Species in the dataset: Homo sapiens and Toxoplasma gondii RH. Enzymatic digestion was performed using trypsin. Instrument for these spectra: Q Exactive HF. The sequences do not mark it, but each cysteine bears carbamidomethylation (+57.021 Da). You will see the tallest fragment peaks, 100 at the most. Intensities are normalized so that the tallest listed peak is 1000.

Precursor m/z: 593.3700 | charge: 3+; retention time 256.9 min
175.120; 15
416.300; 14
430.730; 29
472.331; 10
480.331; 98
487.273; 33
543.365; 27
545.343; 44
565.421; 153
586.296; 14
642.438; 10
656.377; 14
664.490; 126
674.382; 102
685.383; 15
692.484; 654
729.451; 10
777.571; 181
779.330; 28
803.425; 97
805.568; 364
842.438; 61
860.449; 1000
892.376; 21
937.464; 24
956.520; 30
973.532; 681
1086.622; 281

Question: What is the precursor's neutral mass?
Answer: Take the m/z, subtract 1.00728, multiply what remains by 3, and you get 1777.088 Da.

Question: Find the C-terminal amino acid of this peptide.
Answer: The residue is arginine (R).

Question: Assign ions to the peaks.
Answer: 175.120 is y(1); 416.300 is y(3); 545.343 is y(4); 674.382 is y(5); 803.425 is y(6); 860.449 is y(7); 430.730 is y(7)++; 973.532 is y(8); 487.273 is y(8)++; 1086.622 is y(9); 480.331 is b(4); 692.484 is b(6); 805.568 is b(7); 656.377 is y(5)-H2O; 842.438 is y(7)-H2O; 664.490 is a(6); 777.571 is a(7)

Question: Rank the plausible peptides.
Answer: RIPLLVILGEEELKR
Conf.: secure, 99%

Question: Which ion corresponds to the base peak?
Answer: At m/z 860.449: y(7), corresponding to the last 7 residues (GEEELKR), charge 1+.

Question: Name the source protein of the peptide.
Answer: Histidine--tRNA ligase, cytoplasmic (TGVEG_280600, V4ZDJ3, Toxoplasma gondii), residues 1167 to 1181 (other genes whose proteins hold it: 1).

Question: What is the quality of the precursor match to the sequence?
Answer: The deviation from the calculated m/z of 593.3681 is +3.2 ppm.

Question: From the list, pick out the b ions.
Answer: b4, b6 and b7.